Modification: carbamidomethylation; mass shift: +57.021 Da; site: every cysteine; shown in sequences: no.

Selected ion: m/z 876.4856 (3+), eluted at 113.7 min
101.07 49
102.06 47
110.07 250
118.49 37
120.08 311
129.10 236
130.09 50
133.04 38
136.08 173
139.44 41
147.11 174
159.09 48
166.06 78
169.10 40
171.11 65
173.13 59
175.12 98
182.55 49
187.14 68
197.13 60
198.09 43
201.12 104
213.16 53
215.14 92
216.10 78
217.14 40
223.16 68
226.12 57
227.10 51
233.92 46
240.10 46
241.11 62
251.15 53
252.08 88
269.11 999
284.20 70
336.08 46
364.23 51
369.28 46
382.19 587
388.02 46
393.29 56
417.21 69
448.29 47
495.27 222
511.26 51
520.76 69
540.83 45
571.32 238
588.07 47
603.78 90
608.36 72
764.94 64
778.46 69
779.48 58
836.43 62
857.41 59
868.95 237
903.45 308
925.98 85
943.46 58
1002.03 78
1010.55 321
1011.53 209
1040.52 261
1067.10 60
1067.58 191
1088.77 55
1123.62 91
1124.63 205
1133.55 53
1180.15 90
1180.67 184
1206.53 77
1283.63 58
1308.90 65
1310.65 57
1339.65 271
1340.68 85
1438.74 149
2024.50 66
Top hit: MHILLGLLGLQVGELHGNLSQTQR
P(correct): 90%
Mods: none
Calculated monoisotopic mass: 2626.4377 Da
Precursor error: -1.0 ppm
Share of listed intensity explained: 53%
Bonds covered: 11 of 23
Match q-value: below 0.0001
Source protein: Probable ATP-dependent RNA helicase DDX27 (Ddx27, Q921N6)
Residues: 445-468
Neutral mass: 2626.435 Da
Order not fixed by the main ion series: M1-H2, G6-L7, G9-Q11, G13-L15, G17-Q23
Peak labels: Q immonium at 101.07, E immonium at 102.06, H immonium at 110.07, int. LG at 171.11, int. LS-CO at 173.13, y1+ at 175.12, int. SQ-H2O at 198.09, int. LS at 201.12, int. SQ at 216.10, int. HI-CO at 223.16, a2+ at 241.11, int. HI at 251.15, b2+ at 269.11, int. LLG at 284.20, int. HIL at 364.23, b3+ at 382.19, b4+ at 495.27, y9++ at 520.76, b5+ at 608.36, b7+ at 778.46, y16++ at 868.95, y8+ at 903.45, y19-NH3++ at 1002.03, y19++ at 1010.55, y9+ at 1040.52, y20++ at 1067.10, y21++ at 1123.62, y22++ at 1180.15, y12+ at 1339.65, y13+ at 1438.74

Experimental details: The sample is from Mus musculus. Enzyme: trypsin. Fragmentation: HCD; instrument: Orbitrap Fusion Lumos.